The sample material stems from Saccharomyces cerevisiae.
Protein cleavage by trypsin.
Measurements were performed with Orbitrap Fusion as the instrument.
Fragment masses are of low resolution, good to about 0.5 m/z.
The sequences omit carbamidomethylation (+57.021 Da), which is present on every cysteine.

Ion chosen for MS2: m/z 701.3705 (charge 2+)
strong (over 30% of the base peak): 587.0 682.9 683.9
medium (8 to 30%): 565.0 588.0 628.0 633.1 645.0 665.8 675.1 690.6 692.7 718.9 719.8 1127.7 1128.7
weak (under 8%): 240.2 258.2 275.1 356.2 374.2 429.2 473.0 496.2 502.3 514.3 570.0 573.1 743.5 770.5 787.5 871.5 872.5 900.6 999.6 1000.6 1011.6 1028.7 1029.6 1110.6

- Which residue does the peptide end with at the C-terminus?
  Lysine, i.e. K.

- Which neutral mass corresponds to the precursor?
  In daltons, 1400.726, from (m/z − 1.00728) × 2.

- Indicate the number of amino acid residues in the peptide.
  Length: 11 residues.

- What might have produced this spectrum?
  1. HHVQIQQQQQK, probability 99%

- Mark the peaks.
  633.1 [y10²⁺]; 692.7 [parent-H2O²⁺]; 1127.7 [y9 or b9]; 356.2 [b3-H2O]; 1028.7 [y8]; 787.5 [y6]; 999.6 [b8]; 1029.6 [y8 isotope]; 743.5 [b6]; 871.5 [b7]; 514.3 [y4-NH3]; 502.3 [b4]; 900.6 [y7]; 872.5 [b7 isotope]; 1011.6 [y8-NH3]; 770.5 [y6-NH3]; 1000.6 [b8 isotope]

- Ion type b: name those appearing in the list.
  b4, b6, b7 and b8.

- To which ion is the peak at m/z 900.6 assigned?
  You are looking at y7 at m/z 900.6, which corresponds to the last 7 residues (IQQQQQK), charge 1+.

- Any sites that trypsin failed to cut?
  None.